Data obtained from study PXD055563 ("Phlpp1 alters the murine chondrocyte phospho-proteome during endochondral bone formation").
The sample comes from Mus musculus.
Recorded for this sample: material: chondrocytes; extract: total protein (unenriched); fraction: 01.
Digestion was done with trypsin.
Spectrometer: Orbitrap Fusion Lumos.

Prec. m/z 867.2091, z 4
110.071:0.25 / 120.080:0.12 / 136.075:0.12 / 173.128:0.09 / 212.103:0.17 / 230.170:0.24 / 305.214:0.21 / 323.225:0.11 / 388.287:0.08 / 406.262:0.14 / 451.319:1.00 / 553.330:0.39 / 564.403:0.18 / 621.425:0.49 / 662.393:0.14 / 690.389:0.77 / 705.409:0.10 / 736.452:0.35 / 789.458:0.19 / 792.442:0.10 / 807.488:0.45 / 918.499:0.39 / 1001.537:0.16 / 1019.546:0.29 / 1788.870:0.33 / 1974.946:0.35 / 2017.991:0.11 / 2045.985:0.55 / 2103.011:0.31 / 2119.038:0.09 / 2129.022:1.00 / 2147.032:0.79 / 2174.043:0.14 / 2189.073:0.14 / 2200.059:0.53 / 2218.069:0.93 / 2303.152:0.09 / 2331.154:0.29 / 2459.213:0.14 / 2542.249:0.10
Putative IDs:
1) (+304.21)-TFHVETPEEREEWATAIQTVADGLK(+304.21)	high, 99%
Elemental formula: C142[13C]14H243N35[15N]4O49
Calculated monoisotopic mass: 3464.8073 Da
Mass error: +0.0 ppm
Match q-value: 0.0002
Protein: RAC-alpha serine/threonine-protein kinase (Akt1, P31750)
Protein positions: 87-111
Protein's organism: Mus musculus
Measured neutral mass: 3464.807 Da
Order not fixed by the main ion series: P7-E12, T19-V20
Explained peaks:
- imm H, 110.07
- imm F, 120.08
- whole tag, 305.21
- b1, 406.26
- y1, 451.32
- b2, 553.33
- y2, 564.40
- y3, 621.43
- a3, 662.39
- b3, 690.39
- y4, 736.45
- b4, 789.46
- y5, 807.49
- b5, 918.50
- b6-H2O, 1001.54
- b6, 1019.55
- b12, 1788.87
- b13, 1974.95
- a14, 2017.99
- b14, 2045.99
- a15, 2119.04
- b15-H2O, 2129.02
- b15, 2147.03
- b16-H2O, 2200.06
- b16, 2218.07
- a17, 2303.15
- b17, 2331.15
- b18, 2459.21
- b19-H2O, 2542.25